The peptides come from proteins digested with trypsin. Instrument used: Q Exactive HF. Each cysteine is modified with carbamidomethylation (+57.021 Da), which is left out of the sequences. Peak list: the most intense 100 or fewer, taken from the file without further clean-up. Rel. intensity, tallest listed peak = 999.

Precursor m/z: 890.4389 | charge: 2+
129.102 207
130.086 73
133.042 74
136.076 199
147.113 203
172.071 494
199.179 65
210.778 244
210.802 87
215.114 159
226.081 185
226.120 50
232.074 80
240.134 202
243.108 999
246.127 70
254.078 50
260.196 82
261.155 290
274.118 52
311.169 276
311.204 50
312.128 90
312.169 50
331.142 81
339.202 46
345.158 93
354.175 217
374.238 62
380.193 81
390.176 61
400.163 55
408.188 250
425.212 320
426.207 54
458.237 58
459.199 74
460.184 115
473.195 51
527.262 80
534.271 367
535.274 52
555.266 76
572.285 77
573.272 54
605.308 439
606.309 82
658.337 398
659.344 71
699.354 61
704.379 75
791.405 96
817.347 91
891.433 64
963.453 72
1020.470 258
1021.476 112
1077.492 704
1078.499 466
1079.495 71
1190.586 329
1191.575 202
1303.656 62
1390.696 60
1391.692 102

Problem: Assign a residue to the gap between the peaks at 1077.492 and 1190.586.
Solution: The match is leucine or isoleucine (L/I): gap 113.094, residue mass 113.084.

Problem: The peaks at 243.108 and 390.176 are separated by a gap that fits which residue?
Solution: The distance between the peaks is 147.068, which fits the residue mass of phenylalanine (F), 147.068.

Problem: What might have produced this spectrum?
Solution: NGAFSLIGGGDSVACINK
Estimated confidence: 99%
Lower-ranked matches: none found

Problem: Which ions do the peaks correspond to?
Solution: y1 (147.113), y2 (261.155), y3 (374.238), y4 (534.271), y5 (605.308), y6 (704.379), y7 (791.405), y9 (963.453), y10 (1020.470), y11 (1077.492), y12 (1190.586), y13 (1303.656), y14 (1390.696), b2 (172.071), b3 (243.108), b4 (390.176), y1-H2O (129.102), y1-NH3 (130.086), b3-NH3 (226.081), b5-H2O (459.199), b5-NH3 (460.184), b6-H2O (572.285), b6-NH3 (573.272), a3 (215.114), AC internal (232.074), VAC internal (331.142), ACI internal (345.158), imm. C(cam) (133.042), y4 M+1 (535.274), y5 M+1 (606.309), y10 M+1 (1021.476), y11 M+1 (1078.499), y11 M+2 (1079.495)

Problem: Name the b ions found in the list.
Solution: b2, b3 and b4.